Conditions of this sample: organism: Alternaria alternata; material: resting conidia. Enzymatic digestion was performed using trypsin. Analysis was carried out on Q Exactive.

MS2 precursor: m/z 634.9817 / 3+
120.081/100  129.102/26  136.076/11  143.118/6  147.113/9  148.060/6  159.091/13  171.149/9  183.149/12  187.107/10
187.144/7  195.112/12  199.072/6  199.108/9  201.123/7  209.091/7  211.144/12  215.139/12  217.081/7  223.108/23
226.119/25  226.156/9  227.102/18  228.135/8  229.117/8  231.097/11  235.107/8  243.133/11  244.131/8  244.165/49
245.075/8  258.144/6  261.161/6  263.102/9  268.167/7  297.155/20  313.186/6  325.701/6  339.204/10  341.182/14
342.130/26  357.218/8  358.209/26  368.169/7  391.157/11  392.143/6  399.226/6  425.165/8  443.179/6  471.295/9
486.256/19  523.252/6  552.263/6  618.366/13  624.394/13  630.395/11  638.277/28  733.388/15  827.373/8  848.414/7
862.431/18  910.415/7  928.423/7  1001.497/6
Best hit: DKLEPEDTLEDFLNPK
Posterior probability: 99%
Elemental formula: C84H131N19O31
Calculated monoisotopic mass: 1901.9258 Da
Cleavages seen: 12 of 15
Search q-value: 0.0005
From protein: glutamate--tRNA ligase (AA0117_g2726, A0A177DS52)
Residues: 575-590
Precursor neutral mass: 1901.923 Da
What each peak is:
* 147.113 = y1
* 244.165 = y2
* 358.209 = y3
* 471.295 = y4
* 618.366 = y5
* 733.388 = y6
* 862.431 = y7
* 244.131 = b2
* 357.218 = b3
* 486.256 = b4
* 827.373 = b7
* 928.423 = b8
* 129.102 = y1-H2O
* 226.156 = y2-H2O
* 341.182 = y3-NH3
* 226.119 = b2-H2O
* 227.102 = b2-NH3
* 339.204 = b3-H2O
* 910.415 = b8-H2O
* 187.144 = internal TL-CO
* 199.072 = internal DT-H2O
* 215.139 = internal TL
* 217.081 = internal DT
* 228.135 = internal LN
* 235.107 = internal DF-CO
* 243.133 = internal LE
* 245.075 = internal ED
* 261.161 = internal FL
* 263.102 = internal DF
* 342.130 = internal PED
* 392.143 = internal EDF
* 443.179 = internal PEDT
* 120.081 = imm. F